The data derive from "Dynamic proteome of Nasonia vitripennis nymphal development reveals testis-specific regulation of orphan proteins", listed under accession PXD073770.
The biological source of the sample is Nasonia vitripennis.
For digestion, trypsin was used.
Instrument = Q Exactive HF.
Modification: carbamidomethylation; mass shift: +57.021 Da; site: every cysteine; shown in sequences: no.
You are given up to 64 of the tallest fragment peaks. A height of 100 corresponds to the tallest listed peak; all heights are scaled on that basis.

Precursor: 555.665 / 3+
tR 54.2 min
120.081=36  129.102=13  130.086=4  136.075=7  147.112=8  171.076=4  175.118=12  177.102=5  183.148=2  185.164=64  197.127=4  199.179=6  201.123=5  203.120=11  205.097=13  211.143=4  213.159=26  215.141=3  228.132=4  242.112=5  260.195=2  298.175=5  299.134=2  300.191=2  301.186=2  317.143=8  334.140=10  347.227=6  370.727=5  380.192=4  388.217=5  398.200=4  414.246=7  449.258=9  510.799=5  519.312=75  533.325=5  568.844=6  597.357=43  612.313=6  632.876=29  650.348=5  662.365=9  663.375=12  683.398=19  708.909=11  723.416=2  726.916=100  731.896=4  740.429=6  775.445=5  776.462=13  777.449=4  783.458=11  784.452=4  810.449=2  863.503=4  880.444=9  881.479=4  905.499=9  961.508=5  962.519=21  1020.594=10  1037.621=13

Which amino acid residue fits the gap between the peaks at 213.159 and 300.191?
The separation is 87.032, consistent with serine (S) at residue mass 87.032.

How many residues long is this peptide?
17 amino acid residues.

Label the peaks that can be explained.
y1 (175.118), internal PL-CO (183.148), a2 (185.164), internal VP (197.127), internal LS (201.123), internal PL (211.143), b2 (213.159), internal AGV (228.132), internal SPG (242.112), internal PLS (298.175), b3 (300.191), internal STAG (317.143), y7^2 (370.727), y8^2 (414.246), y10-NH3^2 (510.799), y10^2 (519.312), y11^2 (568.844), y12^2 (597.357), y13^2 (632.876), y14^2 (683.398), y15^2 (726.916), y16^2 (783.458), y8-NH3 (810.449), y10-NH3 (1020.594), y10 (1037.621)

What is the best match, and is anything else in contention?
VLSTAGVPLSPGAALRR
Confidence in the match: 0.99